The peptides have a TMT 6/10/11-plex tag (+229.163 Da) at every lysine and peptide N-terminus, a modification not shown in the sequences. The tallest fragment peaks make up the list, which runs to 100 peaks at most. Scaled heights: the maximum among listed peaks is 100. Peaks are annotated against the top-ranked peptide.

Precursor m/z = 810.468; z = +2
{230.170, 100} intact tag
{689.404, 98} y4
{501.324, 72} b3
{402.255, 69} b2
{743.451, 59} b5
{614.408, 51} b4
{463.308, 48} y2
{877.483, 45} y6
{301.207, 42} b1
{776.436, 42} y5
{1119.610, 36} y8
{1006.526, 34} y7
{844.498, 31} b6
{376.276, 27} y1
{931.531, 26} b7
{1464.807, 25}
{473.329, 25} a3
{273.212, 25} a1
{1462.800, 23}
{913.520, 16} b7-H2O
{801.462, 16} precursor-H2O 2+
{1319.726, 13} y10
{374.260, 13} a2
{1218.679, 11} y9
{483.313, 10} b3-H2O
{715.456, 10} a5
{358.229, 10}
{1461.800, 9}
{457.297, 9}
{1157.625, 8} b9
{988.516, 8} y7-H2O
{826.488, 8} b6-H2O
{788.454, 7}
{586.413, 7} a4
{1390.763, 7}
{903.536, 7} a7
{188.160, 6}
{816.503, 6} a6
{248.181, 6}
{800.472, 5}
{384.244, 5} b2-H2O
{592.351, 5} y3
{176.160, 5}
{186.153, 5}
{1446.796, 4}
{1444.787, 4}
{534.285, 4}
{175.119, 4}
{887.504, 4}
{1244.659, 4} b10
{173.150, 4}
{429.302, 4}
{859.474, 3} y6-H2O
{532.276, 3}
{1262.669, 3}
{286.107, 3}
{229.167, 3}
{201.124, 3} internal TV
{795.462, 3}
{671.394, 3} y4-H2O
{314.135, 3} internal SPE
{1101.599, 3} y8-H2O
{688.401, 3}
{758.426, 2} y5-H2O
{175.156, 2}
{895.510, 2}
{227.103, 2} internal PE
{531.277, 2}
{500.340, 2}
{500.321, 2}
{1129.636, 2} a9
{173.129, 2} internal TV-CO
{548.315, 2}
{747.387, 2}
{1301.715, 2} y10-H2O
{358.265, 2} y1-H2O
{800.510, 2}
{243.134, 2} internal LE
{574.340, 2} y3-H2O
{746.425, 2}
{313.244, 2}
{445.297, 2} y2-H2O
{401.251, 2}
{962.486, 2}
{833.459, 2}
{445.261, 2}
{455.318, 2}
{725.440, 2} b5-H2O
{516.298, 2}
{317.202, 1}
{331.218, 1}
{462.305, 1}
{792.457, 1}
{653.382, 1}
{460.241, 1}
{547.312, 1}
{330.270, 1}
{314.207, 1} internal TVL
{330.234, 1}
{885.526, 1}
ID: ATVLETSPESK
Estimated confidence: 99%
PTMs: only the fixed ones; Formula: C65[13C]8H124N14[15N]2O24; Theoretical neutral mass: 1618.9183 Da; Explained intensity: 83%; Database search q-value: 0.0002; Neutral mass: 1618.921 Da; Order taken from the database: none

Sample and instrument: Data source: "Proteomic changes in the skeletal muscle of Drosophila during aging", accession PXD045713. Biological source: Drosophila melanogaster. Sample details: run type: fraction series; strain: w1118; material: thorax (skeletal muscle), male; mixed conditions: age 1 week and 8 weeks; fraction: 14. The peptides result from digestion with trypsin. Fragmentation: HCD; instrument: Orbitrap Fusion.